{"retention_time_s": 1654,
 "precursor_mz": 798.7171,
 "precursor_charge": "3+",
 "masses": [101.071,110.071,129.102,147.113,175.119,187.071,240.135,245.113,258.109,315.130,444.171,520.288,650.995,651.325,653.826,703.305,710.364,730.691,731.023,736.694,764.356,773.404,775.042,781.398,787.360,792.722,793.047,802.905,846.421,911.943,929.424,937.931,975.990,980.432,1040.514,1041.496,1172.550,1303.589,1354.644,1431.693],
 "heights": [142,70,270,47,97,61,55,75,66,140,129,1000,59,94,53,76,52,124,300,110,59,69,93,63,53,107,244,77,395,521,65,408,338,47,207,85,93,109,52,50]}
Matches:
  ADQEKMSNALGRLSEEDPTFR 99%
Modifications: none
Calculated mass: 2393.1281 Da
Cleavages seen: 13 of 20
Source protein: Elongation factor G (fusA, B2UMU2)
Protein positions: 441-461
Neutral mass: 2393.129 Da
Order taken from the database: N8-A9, G11-L13, S14-E15, E16-D17, P18-F20
Fragment matches: 101.071 is imm(Q) | 175.119 is y1 | 187.071 is b2 | 258.109 is int QE | 315.130 is b3 | 444.171 is b4 | 520.288 is y4 | 653.826 is y11(2+) | 703.305 is b6 | 710.364 is y12(2+) | 736.694 is y19(3+) | 764.356 is y6 | 775.042 is y20(3+) | 792.722 is p-H2O(3+) | 793.047 is p-NH3(3+) | 802.905 is y14(2+) | 846.421 is y15(2+) | 911.943 is y16(2+) | 929.424 is b17-NH3(2+) | 937.931 is b17(2+) | 975.990 is y17(2+) | 980.432 is y8 | 1040.514 is y18(2+)

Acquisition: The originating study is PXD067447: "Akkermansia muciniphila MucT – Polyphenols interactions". Biological source: Akkermansia muciniphila ATCC BAA-835. Digest: trypsin. Instrument: Orbitrap Exploris 480; fragmentation: HCD.